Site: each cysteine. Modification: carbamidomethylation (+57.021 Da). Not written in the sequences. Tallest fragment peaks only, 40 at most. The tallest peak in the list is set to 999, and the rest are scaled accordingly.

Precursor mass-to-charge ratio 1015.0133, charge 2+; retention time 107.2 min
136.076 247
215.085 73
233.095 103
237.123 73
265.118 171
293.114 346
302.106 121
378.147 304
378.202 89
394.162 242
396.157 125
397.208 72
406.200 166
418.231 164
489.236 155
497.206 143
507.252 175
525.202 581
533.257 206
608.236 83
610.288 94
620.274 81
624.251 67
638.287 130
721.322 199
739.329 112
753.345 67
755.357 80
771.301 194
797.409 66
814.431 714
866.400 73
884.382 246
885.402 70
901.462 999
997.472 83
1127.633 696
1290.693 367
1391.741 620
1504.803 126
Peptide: MTYEITYIISPAIDEAAK (secure)
Formula: C92H145N19O30S; Monoisotopic mass: 2028.0125 Da; Mass error: -0.2 ppm; Bonds covered: 10 of 17; Protein: Small ribosomal subunit protein bS6 (rpsF, A0A3Q8C882); Species: Liquorilactobacillus hordei; Measured neutral mass: 2028.012 Da
Fragment matches: immonium Y at 136.076, b2-H2O at 215.085, b2 at 233.095, internal TY-CO at 237.123, internal TY at 265.118, internal YE at 293.114, b3-H2O at 378.147, internal ITY at 378.202, internal TYE at 394.162, b3 at 396.157, internal PAID at 397.208, internal YEI at 406.200, y4 at 418.231, a4 at 497.206, b4 at 525.202, y5 at 533.257, a5 at 610.288, b5-H2O at 620.274, b5 at 638.287, b6-H2O at 721.322, b6 at 739.329, y8-NH3 at 797.409, y8 at 814.431, b7-H2O at 884.382, y9 at 901.462, b8-H2O at 997.472, y11 at 1127.633, y12 at 1290.693, y13 at 1391.741, y14 at 1504.803

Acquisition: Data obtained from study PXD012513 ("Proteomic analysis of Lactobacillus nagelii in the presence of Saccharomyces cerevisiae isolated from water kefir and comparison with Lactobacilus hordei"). Conditions of this sample: organism: Liquorilactobacillus hordei; strain: TMW 1.1822; material: whole culture cells; treatment: none (single culture); time: 10 hour; medium: water kefir medium. Enzyme: trypsin. MS/MS on Q Exactive HF, fragmentation by HCD.